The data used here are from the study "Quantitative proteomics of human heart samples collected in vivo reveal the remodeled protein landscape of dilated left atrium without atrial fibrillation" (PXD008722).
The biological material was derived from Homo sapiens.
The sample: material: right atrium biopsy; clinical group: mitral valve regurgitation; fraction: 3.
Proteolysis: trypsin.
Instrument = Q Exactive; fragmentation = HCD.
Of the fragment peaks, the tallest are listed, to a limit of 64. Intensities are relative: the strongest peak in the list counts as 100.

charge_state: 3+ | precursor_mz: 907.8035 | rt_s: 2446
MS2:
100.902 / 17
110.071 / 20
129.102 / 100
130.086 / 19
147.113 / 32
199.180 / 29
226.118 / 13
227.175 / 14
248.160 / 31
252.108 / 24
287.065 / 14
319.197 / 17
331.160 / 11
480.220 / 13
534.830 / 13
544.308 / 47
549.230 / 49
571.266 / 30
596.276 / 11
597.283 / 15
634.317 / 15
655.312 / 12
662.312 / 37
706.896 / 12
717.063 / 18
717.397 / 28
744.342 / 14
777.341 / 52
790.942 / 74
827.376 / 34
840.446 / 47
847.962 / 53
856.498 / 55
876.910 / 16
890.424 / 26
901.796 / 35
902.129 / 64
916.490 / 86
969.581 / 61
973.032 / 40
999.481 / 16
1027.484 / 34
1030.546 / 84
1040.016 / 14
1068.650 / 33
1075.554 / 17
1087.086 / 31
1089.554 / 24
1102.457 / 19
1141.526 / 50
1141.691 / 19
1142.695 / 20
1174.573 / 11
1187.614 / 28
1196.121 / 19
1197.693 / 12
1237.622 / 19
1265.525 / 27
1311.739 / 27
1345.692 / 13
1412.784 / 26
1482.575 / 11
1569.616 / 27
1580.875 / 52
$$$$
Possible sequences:
1. SDKW(diox)IDIHNPATNEVIGRVPQATK [strong, 90%]
PTMs: dioxidation on W4
Chemical formula: C118H189N35O39
Calculated mass: 2720.3882 Da
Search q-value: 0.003
Measured neutral mass: 2720.389 Da
What each peak is: 147.113 (y1); 248.160 (y2); 319.197 (y3); 544.308 (y5); 856.498 (y8); 969.581 (y9); 1068.650 (y10); 534.830 (y10²⁺); 1197.693 (y11); 1311.739 (y12); 1412.784 (y13); 706.896 (y13²⁺); 1580.875 (y15); 790.942 (y15²⁺); 847.962 (y16²⁺); 916.490 (y17²⁺); 973.032 (y18²⁺); 1030.546 (y19²⁺); 1087.086 (y20²⁺); 1196.121 (y21²⁺); 840.446 (y22³⁺); 331.160 (b3); 549.230 (b4); 662.312 (b5); 777.341 (b6); 890.424 (b7); 1027.484 (b8); 1141.526 (b9); 571.266 (b9²⁺); 655.312 (b11²⁺); 827.376 (b14²⁺); 876.910 (b15²⁺); 1040.016 (b18²⁺); 1089.554 (b19²⁺); 1237.622 (b22²⁺); 129.102 (y1-H2O); 130.086 (y1-NH3); 1187.614 (y21-NH3²⁺); 634.317 (a5); 901.796 (p-H2O³⁺); 902.129 (p-NH3³⁺); 226.118 (int(PQ)); 252.108 (int(HN)); 480.220 (int(DIHN)); 110.071 (imm(H))